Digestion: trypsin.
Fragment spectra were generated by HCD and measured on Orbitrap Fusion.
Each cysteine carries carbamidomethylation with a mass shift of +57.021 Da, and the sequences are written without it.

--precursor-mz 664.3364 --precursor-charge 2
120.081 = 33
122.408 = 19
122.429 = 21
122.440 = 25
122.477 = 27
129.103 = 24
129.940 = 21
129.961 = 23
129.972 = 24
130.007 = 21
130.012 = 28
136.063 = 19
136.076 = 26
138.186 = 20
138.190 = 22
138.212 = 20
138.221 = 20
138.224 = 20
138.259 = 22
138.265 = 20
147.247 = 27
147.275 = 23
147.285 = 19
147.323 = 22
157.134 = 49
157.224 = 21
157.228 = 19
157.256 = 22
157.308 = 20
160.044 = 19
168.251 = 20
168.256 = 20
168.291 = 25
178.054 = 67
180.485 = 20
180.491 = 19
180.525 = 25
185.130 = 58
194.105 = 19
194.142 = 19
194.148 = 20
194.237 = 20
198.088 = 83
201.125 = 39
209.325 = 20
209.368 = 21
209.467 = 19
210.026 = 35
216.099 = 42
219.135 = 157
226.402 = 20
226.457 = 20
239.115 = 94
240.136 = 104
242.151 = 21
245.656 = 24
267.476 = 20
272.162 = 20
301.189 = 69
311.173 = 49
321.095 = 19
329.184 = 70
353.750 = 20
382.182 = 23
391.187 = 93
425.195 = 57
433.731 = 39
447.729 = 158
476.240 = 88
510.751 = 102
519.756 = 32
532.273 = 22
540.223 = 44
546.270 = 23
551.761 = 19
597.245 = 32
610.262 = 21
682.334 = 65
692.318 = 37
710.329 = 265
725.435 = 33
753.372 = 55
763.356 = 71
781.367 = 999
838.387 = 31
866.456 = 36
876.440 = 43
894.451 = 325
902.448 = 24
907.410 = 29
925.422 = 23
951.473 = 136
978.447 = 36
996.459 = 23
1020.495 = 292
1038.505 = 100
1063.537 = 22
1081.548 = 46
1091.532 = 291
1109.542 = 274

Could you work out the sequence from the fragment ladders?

Precursor record: m/z 664.3364 | charge 2+ | neutral mass 1326.658 Da.

The b series goes from the N-terminus, and its starting value is a proton (1.007):
b2 239.115: +238.108 = a mass that would fit H + T
b3 425.195: +186.080 = W
b4 540.223: +115.028 = D
b5 597.245: +57.022 = G
b6 710.329: +113.084 = L/I
b7 781.367: +71.038 = A
b8 894.451: +113.084 = L/I
b9 951.473: +57.022 = G
b10 1038.505: +87.032 = S
b11 1109.542: +71.037 = A
From the end of the b ladder to the whole peptide (MH+, less water): 200.11 = a mass that would fit L/I + S, or T + V

That gives <gap 238.108>WDGLALGSA<gap 200.11>; these steps do not settle the rest. Mass does not tell L from I, so L stands for either.

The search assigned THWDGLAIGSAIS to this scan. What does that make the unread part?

TH accounts for the 238.108 gap (calc. 238.107).
IS accounts for the 200.11 gap (calc. 200.116).
Its calculated mass is 1326.657 Da, and the precursor gives 1326.658.

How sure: very strong
Identified fragments: 157.134 is int LA-CO; 185.130 is int LA; 198.088 is int GSA-H2O; 201.125 is y2-H2O; 216.099 is int GSA; 219.135 is y2; 239.115 is b2; 242.151 is int GLA; 272.162 is y3-H2O; 329.184 is int AIGS; 382.182 is b7-H2O++; 391.187 is b7++; 425.195 is b3; 447.729 is b8++; 476.240 is b9++; 510.751 is b10-H2O++; 519.756 is b10++; 540.223 is b4; 546.270 is b11-H2O++; 597.245 is b5; 682.334 is a6; 692.318 is b6-H2O; 710.329 is b6; 753.372 is a7; 763.356 is b7-H2O; 781.367 is b7; 866.456 is a8; 876.440 is b8-H2O; 894.451 is b8; 951.473 is b9; 1020.495 is b10-H2O; 1038.505 is b10; 1081.548 is a11; 1091.532 is b11-H2O; 1109.542 is b11